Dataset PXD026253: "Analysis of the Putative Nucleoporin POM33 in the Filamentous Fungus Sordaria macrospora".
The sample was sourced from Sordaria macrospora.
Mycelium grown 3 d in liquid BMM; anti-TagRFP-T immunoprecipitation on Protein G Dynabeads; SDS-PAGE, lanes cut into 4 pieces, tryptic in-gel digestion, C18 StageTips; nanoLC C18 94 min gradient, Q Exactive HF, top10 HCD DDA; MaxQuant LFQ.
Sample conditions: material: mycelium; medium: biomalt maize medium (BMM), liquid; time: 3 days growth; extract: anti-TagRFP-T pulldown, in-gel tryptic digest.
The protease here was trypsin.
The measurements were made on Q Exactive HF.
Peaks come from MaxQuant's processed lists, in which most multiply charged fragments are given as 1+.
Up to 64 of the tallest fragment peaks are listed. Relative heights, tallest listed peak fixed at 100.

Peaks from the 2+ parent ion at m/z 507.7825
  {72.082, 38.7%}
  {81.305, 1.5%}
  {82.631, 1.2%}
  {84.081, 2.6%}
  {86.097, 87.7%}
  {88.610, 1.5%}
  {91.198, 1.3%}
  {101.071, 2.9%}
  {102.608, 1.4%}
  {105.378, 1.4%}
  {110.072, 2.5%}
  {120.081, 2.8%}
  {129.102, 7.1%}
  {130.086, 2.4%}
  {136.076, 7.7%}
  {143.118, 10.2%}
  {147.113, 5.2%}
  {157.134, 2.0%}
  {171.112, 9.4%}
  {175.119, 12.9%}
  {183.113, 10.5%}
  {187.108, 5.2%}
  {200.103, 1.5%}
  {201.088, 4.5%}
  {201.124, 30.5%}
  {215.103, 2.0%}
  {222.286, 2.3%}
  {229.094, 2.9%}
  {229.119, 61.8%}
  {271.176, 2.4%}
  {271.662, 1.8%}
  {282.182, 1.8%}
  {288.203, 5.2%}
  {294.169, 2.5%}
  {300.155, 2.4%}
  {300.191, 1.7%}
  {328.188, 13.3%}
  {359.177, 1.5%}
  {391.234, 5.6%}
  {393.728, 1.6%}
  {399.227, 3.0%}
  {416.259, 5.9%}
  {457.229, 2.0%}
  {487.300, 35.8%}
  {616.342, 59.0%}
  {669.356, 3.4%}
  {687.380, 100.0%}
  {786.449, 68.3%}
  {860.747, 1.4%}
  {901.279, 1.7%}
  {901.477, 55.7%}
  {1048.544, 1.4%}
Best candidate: IDVAEAQLR
Certainty: very strong
PTMs: none
Formula: C43H75N13O15
Mass error: -0.1 ppm
Bonds covered: 8 of 8
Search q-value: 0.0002
Protein: Band 7 domain-containing protein (SMACR_07504, A0A8S8ZGI3)
Organism: Sordaria macrospora
Annotation:
* 72.08 = imm. V
* 86.10 = imm. L/I
* 101.07 = imm. Q
* 143.12 = VA-CO internal
* 171.11 = VA internal
* 175.12 = y1
* 187.11 = DV-CO internal
* 200.10 = AQ internal
* 201.09 = AE internal
* 201.12 = a2
* 215.10 = DV internal
* 229.12 = b2
* 271.18 = y2-NH3
* 288.20 = y2
* 300.16 = VAE internal
* 300.19 = a3
* 328.19 = b3
* 393.73 = y7++
* 399.23 = b4
* 416.26 = y3
* 487.30 = y4
* 616.34 = y5
* 687.38 = y6
* 786.45 = y7
* 901.48 = y8